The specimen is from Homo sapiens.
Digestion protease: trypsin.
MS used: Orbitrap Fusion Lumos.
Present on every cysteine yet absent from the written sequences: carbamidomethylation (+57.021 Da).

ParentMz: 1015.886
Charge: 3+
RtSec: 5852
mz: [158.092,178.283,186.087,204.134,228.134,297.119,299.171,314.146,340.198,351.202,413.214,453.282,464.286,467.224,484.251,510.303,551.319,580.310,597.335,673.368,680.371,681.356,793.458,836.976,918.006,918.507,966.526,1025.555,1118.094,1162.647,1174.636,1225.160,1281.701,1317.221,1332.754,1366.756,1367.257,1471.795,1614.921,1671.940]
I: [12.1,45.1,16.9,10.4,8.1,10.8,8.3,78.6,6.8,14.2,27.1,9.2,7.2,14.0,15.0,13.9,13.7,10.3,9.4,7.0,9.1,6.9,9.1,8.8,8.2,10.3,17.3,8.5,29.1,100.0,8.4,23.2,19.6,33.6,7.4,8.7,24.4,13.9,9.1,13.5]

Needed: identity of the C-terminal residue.
That is lysine (K).

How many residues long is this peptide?
It has 30 residues.

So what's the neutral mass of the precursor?
Taking the proton mass 1.00728 off the m/z and then multiplying by 3 gives 3044.636 Da.

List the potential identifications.
NAQVALTIWDVYGPGKAVPVGGTTVSLFGK
Estimated confidence: near certain, 99%

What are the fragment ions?
204.134 y2 +GK | 351.202 y3 +F | 464.286 y4 +L | 551.319 y5 +S | 966.526 y10 | 1162.647 y12 +PV | 1332.754 y14 +AV | 1614.921 y17 +PGK | 1671.940 y18 +G | 918.006 y19^2+ +Y | 1118.094 y22^2+ +WDV | 1174.636 y23^2+ +I | 1225.160 y24^2+ +T | 1281.701 y25^2+ +L | 1317.221 y26^2+ +A | 1366.756 y27^2+ +V | 186.087 b2 +NA | 314.146 b3 +Q | 413.214 b4 +V | 484.251 b5 +A | 597.335 b6 +L | 297.119 b3-NH3 | 467.224 b5-NH3 | 580.310 b6-NH3 | 680.371 b7-H2O | 681.356 b7-NH3 | 793.458 b8-H2O | 158.092 a2 | 228.134 internal QV | 299.171 internal AQV | 340.198 internal GPGK | 453.282 internal PGKAV | 918.507 y19^2+ iso1 | 1367.257 y27^2+ iso1

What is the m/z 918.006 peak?
Peak m/z 918.006 -> y19^2+: the last 19 residues (YGPGKAVPVGGTTVSLFGK), charge 2+.